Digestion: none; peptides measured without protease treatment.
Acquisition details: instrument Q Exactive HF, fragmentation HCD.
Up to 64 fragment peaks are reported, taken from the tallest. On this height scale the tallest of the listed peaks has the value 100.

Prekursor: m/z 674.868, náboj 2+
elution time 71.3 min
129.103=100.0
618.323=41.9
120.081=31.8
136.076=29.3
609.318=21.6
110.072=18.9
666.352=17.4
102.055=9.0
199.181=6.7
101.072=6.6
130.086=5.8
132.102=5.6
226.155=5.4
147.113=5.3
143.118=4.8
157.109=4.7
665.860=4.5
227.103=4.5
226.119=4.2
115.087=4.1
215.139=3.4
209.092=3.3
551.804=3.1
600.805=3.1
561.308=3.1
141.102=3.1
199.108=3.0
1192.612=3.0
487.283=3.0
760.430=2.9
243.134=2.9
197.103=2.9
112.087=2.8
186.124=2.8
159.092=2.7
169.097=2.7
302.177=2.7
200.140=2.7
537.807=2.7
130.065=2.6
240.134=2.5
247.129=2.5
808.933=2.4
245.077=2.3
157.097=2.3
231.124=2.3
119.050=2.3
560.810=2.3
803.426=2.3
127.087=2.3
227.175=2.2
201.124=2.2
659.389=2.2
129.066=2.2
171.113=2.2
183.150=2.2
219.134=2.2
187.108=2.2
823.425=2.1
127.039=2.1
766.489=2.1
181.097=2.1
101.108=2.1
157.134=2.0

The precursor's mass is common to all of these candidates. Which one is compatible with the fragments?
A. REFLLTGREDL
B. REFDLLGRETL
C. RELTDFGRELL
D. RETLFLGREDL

REFLLTGREDL, choice A. Matches among the b and y ions: 9 for A, 3 for B, 3 for C and 7 for D.

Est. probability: 0.99
Annotation: 132.102: y_1; 247.129: y_2; 803.426: y_7; 1192.612: y_10; 659.389: b_5; 760.430: b_6; 487.283: b_8++; 551.804: b_9++; 609.318: b_10++; 600.805: b_10-NH3++; 665.860: precursor-H2O++; 666.352: precursor-NH3++; 102.055: Imm-E; 112.087: Imm-R-NH3; 120.081: Imm-F